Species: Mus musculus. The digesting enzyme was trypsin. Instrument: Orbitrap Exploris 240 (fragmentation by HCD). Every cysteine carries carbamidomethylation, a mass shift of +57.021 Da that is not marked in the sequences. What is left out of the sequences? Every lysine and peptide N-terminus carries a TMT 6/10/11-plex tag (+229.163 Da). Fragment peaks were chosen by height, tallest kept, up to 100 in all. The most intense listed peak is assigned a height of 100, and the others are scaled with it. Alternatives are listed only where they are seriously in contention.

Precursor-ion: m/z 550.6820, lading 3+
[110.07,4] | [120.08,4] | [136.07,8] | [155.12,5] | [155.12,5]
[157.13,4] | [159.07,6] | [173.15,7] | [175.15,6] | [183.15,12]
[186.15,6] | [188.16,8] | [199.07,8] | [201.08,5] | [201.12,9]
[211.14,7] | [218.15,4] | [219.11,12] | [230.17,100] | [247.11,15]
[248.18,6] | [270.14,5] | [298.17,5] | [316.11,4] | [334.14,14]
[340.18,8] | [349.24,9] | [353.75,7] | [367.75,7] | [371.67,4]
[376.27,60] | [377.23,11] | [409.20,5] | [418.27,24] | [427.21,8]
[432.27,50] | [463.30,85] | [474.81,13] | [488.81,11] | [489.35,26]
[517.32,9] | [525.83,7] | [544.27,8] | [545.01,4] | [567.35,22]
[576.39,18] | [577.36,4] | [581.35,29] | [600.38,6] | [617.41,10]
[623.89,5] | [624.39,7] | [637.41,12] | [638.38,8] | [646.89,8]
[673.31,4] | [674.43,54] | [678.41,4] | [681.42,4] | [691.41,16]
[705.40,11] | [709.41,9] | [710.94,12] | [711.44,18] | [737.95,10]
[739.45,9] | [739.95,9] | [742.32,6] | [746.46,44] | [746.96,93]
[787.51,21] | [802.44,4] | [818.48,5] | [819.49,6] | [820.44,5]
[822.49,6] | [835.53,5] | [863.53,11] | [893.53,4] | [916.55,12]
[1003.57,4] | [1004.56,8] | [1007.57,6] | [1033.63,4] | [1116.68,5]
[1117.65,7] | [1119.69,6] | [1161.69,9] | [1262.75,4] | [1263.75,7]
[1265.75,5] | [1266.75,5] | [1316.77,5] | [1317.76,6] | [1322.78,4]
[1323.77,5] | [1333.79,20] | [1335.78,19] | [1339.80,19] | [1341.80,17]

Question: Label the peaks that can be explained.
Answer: y1 +K at 376.27 | y2 +L at 489.35 | y3 +Q at 617.41 | y4 +G at 674.43 | y5 +I at 787.51 | y6 +E at 916.55 | y7++ +K at 637.41 | b1 +F at 377.23 | b2++ +K at 367.75 | b3 +E at 863.53 | b3++ at 432.27 | b4++ +I at 488.81 | b5 +G at 1033.63 | b5++ at 517.32 | b6 +Q at 1161.69 | b6++ at 581.35 | y3-NH3 at 600.38 | a1 at 349.24 | a3 at 835.53 | p-NH3+++ at 545.01 | immonium F at 120.08 | cleaved tag at 230.17

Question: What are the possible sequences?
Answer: FKEIGQLK, confident, 99%

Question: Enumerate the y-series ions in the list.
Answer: y1, y2, y3, y4, y5, y6 and y7.

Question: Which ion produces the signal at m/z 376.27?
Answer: At m/z 376.27: y1, corresponding to the last residue (K), charge 1+.

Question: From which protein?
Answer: Vacuolar protein sorting-associated protein 41 homolog (Vps41, Q5KU39), residues 435 to 442.

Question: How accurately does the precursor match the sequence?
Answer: m/z (calc) = 550.6901; error = -14.7 ppm.